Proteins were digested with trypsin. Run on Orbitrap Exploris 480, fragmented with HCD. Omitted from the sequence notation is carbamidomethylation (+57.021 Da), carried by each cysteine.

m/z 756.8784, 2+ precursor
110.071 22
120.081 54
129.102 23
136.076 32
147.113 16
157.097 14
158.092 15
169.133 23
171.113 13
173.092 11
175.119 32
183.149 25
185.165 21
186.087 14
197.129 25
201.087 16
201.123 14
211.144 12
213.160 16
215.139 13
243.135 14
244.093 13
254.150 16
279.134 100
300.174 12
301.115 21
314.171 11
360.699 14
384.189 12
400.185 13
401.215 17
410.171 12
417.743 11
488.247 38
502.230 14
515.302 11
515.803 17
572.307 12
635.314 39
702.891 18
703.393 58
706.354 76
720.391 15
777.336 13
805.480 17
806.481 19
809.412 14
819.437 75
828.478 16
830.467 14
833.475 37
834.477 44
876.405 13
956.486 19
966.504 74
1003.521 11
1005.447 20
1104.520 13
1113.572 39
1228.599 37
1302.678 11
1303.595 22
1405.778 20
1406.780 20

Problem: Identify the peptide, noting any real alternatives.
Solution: VGQDFFLAFSPER
Estimated probability: 0.99

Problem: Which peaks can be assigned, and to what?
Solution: y6 (706.354), y7 (819.437), y8 (966.504), imm F (120.081), y9 (1113.572), y5 (635.314), y4 (488.247), y10 (1228.599), y1 (175.119), a2 (129.102), int GQD (301.115), y3 (401.215), y1-NH3 (158.092), b2 (157.097), b4 (400.185), int DFF (410.171), y3-NH3 (384.189)

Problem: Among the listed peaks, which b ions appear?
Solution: b2 and b4.

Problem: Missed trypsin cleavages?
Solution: Count: 0.